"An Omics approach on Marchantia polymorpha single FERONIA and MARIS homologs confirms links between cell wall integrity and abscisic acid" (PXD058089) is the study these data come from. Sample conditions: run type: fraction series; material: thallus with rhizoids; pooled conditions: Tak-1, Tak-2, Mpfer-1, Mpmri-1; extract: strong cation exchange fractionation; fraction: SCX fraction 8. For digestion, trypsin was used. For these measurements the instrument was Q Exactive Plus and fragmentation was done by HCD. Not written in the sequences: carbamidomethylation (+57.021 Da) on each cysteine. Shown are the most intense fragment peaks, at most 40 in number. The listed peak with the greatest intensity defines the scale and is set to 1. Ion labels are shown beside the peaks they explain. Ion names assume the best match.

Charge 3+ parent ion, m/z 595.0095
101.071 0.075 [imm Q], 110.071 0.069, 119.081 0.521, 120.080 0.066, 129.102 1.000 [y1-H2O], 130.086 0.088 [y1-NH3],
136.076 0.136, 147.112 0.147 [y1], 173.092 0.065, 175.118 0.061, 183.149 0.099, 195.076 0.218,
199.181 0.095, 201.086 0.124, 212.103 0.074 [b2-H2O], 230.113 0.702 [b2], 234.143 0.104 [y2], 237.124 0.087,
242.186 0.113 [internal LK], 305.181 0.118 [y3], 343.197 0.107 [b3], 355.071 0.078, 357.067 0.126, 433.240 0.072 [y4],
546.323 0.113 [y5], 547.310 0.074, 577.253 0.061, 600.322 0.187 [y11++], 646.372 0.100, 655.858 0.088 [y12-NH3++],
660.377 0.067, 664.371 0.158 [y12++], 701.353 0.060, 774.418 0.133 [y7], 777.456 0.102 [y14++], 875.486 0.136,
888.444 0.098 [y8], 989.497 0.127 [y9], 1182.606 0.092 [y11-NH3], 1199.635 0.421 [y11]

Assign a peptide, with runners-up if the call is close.
  TQLLKPITNNNLQASK	near certain, 99%

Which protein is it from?
Endoglucanase (AXG93_4751s1130, A0A176VE45), residues 467 to 482.

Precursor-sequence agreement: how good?
The calculated value is m/z 595.0073, and the resulting error is +3.8 ppm.

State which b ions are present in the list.
b2 and b3.